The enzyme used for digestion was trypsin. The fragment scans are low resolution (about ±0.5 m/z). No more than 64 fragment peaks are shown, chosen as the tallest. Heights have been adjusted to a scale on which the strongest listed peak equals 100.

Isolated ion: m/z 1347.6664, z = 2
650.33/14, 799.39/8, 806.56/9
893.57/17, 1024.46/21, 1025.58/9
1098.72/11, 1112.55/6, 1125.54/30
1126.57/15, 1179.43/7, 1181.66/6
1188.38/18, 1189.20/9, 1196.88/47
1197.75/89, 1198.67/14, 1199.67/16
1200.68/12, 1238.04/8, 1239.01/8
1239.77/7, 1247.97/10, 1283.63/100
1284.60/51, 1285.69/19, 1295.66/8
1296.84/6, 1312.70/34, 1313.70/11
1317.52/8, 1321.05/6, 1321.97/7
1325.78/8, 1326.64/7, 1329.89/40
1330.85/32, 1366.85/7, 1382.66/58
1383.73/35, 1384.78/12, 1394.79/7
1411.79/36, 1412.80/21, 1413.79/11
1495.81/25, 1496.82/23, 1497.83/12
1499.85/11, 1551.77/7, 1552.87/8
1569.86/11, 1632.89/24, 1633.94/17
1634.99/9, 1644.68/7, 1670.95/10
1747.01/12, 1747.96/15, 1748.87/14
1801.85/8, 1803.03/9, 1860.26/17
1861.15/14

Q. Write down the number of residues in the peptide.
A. Number of residues: 25.

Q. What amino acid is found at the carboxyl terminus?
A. R (arginine).

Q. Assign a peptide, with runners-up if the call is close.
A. LSTPTYGDLNHLVSATMSGVTTC[Carbamidomethyl]LR - 0.99

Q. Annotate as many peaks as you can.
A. y5 = 650.33; y7 = 806.56; y8 = 893.57; y9 = 1024.46; y9 isotope = 1025.58; y10 = 1125.54; y10 isotope = 1126.57; y11-NH3 = 1179.43; b11-H2O = 1181.66; y22-H2O(2+) = 1188.38; y11 = 1196.88; b11 = 1199.67; b11 isotope = 1200.68; y23(2+) = 1247.97; y12 = 1283.63; y12 isotope = 1284.60; b12-NH3 = 1295.66; b12-NH3 isotope = 1296.84; b12 = 1312.70; b12 isotope = 1313.70; y13 = 1382.66; y13 isotope = 1383.73; b13-NH3 = 1394.79; b13 = 1411.79; b13 isotope = 1412.80; y14 = 1495.81; y14 isotope = 1496.82; b15-H2O = 1551.77; b15-NH3 = 1552.87; b15 = 1569.86; y15 = 1632.89; y15 isotope = 1633.94; b16 = 1670.95; y16 = 1747.01; y16 isotope = 1747.96; b17 = 1801.85; b17 isotope = 1803.03

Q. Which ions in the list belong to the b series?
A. b11, b12, b13, b15, b16 and b17.